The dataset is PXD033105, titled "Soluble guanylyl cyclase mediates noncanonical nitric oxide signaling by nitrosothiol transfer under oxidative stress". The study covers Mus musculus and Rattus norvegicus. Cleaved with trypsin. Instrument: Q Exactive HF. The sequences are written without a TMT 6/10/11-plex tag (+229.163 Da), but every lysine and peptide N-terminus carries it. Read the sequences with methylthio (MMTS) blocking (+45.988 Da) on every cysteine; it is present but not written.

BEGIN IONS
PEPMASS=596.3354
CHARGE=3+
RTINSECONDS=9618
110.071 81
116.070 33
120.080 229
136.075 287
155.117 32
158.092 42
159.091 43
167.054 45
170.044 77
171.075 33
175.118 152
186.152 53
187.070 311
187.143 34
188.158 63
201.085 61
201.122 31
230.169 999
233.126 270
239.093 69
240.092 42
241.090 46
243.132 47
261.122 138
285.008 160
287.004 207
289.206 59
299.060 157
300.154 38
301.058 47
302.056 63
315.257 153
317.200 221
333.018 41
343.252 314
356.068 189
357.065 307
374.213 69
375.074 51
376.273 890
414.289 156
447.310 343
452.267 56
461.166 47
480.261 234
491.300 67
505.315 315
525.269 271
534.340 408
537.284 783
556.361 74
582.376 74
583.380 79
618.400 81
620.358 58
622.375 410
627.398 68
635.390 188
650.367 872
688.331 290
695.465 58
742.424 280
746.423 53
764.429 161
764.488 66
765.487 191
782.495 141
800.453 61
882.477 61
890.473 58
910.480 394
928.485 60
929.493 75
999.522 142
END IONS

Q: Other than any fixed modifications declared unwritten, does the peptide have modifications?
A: No modification to report.

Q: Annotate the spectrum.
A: 230.169: cleaved tag; 376.273: y1; 650.367: b4; 537.284: b3; 622.375: a4; 534.340: y3; 910.480: b6; 447.310: y2; 136.075: immonium Y; 480.261: b2; 317.200: b1; 635.390: y4; 764.429: y5; 289.206: a1; 452.267: a2; 746.423: y5-H2O

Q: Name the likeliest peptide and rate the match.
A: SYGIPYIETSAK
Estimated confidence: 99%

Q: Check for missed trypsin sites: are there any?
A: There are none.